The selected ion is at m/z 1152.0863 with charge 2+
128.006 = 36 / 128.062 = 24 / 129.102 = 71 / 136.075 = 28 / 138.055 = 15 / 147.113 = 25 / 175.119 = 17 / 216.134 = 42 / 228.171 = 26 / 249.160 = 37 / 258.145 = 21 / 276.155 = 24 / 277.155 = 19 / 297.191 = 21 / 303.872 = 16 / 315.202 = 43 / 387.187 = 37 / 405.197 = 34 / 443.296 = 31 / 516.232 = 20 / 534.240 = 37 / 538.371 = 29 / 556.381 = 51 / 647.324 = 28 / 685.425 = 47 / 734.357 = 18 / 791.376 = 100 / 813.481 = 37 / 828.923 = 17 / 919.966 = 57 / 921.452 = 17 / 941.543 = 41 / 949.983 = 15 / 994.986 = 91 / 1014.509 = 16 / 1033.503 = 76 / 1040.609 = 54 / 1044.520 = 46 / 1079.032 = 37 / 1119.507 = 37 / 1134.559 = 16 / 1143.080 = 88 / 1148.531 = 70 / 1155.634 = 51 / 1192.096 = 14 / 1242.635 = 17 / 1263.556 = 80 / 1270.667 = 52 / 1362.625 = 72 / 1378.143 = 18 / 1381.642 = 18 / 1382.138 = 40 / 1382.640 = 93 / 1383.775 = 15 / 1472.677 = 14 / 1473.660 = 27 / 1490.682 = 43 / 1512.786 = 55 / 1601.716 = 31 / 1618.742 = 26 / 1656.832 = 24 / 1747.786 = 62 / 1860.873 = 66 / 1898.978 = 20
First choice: SKVKLEQQVDDLEGSLEQ(+0.98)EK
Match confidence: near certain
Next best: none found
Mods: deamidation on Q18 | Explained intensity: 78% | Backbone bonds with an ion: 17 of 19 | Species: Homo sapiens | Measured neutral mass: 2302.158 Da | Order not fixed by the main ion series: S1-K2, L12-E13
Interpreted peaks:
128.006 = 36 = unassigned / 128.062 = 24 = unassigned / 129.102 = 71 = y(1)-H2O / 136.075 = 28 = unassigned / 138.055 = 15 = unassigned / 147.113 = 25 = y(1) / 175.119 = 17 = unassigned / 216.134 = 42 = b(2) / 228.171 = 26 = int. KV / 249.160 = 37 = unassigned / 258.145 = 21 = y(2)-H2O / 276.155 = 24 = y(2) / 277.155 = 19 = unassigned / 297.191 = 21 = b(3)-H2O / 303.872 = 16 = unassigned / 315.202 = 43 = b(3) / 387.187 = 37 = y(3)-H2O / 405.197 = 34 = y(3) / 443.296 = 31 = b(4) / 516.232 = 20 = y(4)-H2O / 534.240 = 37 = y(4) / 538.371 = 29 = b(5)-H2O / 556.381 = 51 = b(5) / 647.324 = 28 = y(5) / 685.425 = 47 = b(6) / 734.357 = 18 = y(6) / 791.376 = 100 = y(7) / 813.481 = 37 = b(7) / 828.923 = 17 = b(15)++ / 919.966 = 57 = unassigned / 921.452 = 17 = unassigned / 941.543 = 41 = b(8) / 949.983 = 15 = b(17)++ / 994.986 = 91 = y(17)++ / 1014.509 = 16 = b(18)++ / 1033.503 = 76 = y(9) / 1040.609 = 54 = b(9) / 1044.520 = 46 = y(18)++ / 1079.032 = 37 = b(19)++ / 1119.507 = 37 = unassigned / 1134.559 = 16 = unassigned / 1143.080 = 88 = p-H2O++ / 1148.531 = 70 = y(10) / 1155.634 = 51 = b(10) / 1192.096 = 14 = unassigned / 1242.635 = 17 = unassigned / 1263.556 = 80 = y(11) / 1270.667 = 52 = b(11) / 1362.625 = 72 = y(12) / 1378.143 = 18 = unassigned / 1381.642 = 18 = unassigned / 1382.138 = 40 = unassigned / 1382.640 = 93 = unassigned / 1383.775 = 15 = unassigned / 1472.677 = 14 = y(13)-H2O / 1473.660 = 27 = y(13)-NH3 / 1490.682 = 43 = y(13) / 1512.786 = 55 = b(13) / 1601.716 = 31 = y(14)-NH3 / 1618.742 = 26 = y(14) / 1656.832 = 24 = b(15) / 1747.786 = 62 = y(15) / 1860.873 = 66 = y(16) / 1898.978 = 20 = b(17)

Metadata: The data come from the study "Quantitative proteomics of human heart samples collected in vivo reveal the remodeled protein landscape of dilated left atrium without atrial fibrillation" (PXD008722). The sample was sourced from Homo sapiens. The sample: material: right atrium biopsy; clinical group: mitral valve regurgitation; fraction: 11. For digestion, trypsin was used. Instrument and fragmentation method: Q Exactive, HCD.